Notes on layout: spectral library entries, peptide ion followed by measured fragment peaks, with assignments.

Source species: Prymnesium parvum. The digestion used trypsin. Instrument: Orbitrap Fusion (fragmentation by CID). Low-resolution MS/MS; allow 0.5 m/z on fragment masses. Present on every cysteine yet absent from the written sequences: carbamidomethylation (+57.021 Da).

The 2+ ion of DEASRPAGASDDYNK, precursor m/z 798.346
233.10 -> 6,
249.06 -> 6,
261.16 -> 14 y2,
286.18 -> 13,
330.15 -> 8,
376.21 -> 6,
381.58 -> 9,
387.13 -> 6,
406.10 -> 7,
422.20 -> 25,
423.23 -> 21,
424.42 -> 13,
424.72 -> 7,
426.01 -> 5,
426.35 -> 6,
444.38 -> 7,
451.92 -> 6,
461.18 -> 6,
513.56 -> 5,
521.23 -> 10 y4-H2O,
524.24 -> 6,
538.31 -> 8,
539.19 -> 42 y4,
547.19 -> 8,
559.19 -> 50 b5,
561.26 -> 8,
598.61 -> 6,
603.49 -> 9,
615.22 -> 11,
616.23 -> 6,
619.16 -> 7,
634.06 -> 6,
634.38 -> 6,
636.12 -> 14,
648.30 -> 7,
652.31 -> 10,
654.36 -> 8 y5,
656.20 -> 12 b6,
658.18 -> 5,
662.46 -> 8,
672.88 -> 6,
676.30 -> 32 y13²⁺,
683.64 -> 8,
685.82 -> 10,
692.33 -> 10,
696.04 -> 8,
707.94 -> 8,
715.86 -> 10,
722.46 -> 13,
732.20 -> 9,
733.40 -> 8,
733.74 -> 5,
734.48 -> 9,
737.85 -> 9,
740.80 -> 100 y14²⁺,
741.16 -> 10,
741.71 -> 9,
744.48 -> 14,
745.15 -> 11,
754.58 -> 6,
755.37 -> 7,
756.83 -> 10,
762.34 -> 16,
766.06 -> 25,
768.21 -> 6,
773.44 -> 10,
774.47 -> 6,
775.01 -> 11,
779.15 -> 6,
780.29 -> 66,
780.89 -> 14,
781.20 -> 7,
781.67 -> 16,
784.81 -> 6,
789.49 -> 6 p-H2O²⁺,
789.87 -> 23,
834.00 -> 6,
855.50 -> 9 b9,
887.29 -> 9,
892.48 -> 7,
929.67 -> 6,
933.43 -> 10,
963.59 -> 6,
977.44 -> 6,
1030.07 -> 6,
1037.55 -> 31 y10,
1039.27 -> 10,
1057.38 -> 34 b11,
1057.70 -> 24,
1105.59 -> 11,
1155.03 -> 5,
1172.15 -> 6,
1172.55 -> 73 b12,
1205.69 -> 6,
1227.39 -> 7,
1335.64 -> 31 b13,
1449.25 -> 5,
1449.73 -> 17 b14,
1450.64 -> 14 b14 13C,
1467.61 -> 9
Reliability: 99%

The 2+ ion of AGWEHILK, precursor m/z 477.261
146.99 -> 16,
157.19 -> 9,
159.10 -> 23 W immonium,
175.11 -> 9,
185.22 -> 11,
187.21 -> 12,
199.18 -> 12,
201.08 -> 9,
211.07 -> 7,
221.08 -> 9,
222.12 -> 7,
227.29 -> 9,
244.22 -> 11,
260.25 -> 23 y2,
270.17 -> 10,
270.68 -> 6,
272.21 -> 13,
296.01 -> 9,
300.17 -> 7,
303.12 -> 14,
314.99 -> 10,
336.08 -> 6,
364.18 -> 36,
370.08 -> 17,
373.22 -> 16 y3,
376.21 -> 12,
377.14 -> 8,
379.71 -> 7,
390.18 -> 8,
395.14 -> 7,
396.14 -> 12,
401.13 -> 6,
404.68 -> 18,
412.70 -> 7,
413.25 -> 94 y6²⁺,
414.10 -> 10,
414.42 -> 6,
415.10 -> 12,
416.28 -> 20,
418.16 -> 6,
420.19 -> 41,
420.75 -> 14,
424.04 -> 8,
432.15 -> 8,
433.22 -> 9,
435.26 -> 84,
441.73 -> 60 y7²⁺,
444.04 -> 6,
444.36 -> 12,
444.81 -> 10,
446.21 -> 15,
447.86 -> 9,
450.26 -> 18,
455.31 -> 7,
456.10 -> 8,
456.62 -> 9,
458.77 -> 10,
459.21 -> 100,
460.02 -> 89,
462.22 -> 6,
464.83 -> 13,
467.06 -> 15,
467.70 -> 62,
468.27 -> 97 p-H2O²⁺,
468.95 -> 8,
470.93 -> 58,
471.32 -> 34,
471.88 -> 7,
489.24 -> 8,
492.21 -> 11,
507.67 -> 11,
510.31 -> 27 y4,
510.69 -> 10,
518.32 -> 7,
534.25 -> 10,
539.32 -> 11,
540.20 -> 13,
541.26 -> 7,
581.18 -> 10,
587.65 -> 7,
590.26 -> 10,
590.56 -> 7,
592.31 -> 10,
623.28 -> 45,
639.42 -> 46 y5,
641.41 -> 7,
652.23 -> 11,
653.28 -> 8,
658.83 -> 24,
694.41 -> 35 b6,
727.48 -> 23,
741.31 -> 7,
742.45 -> 13,
752.39 -> 10,
753.44 -> 13,
807.12 -> 10,
807.49 -> 49 b7,
810.59 -> 9,
825.61 -> 10 y6,
882.51 -> 7 y7
Reliability: 99%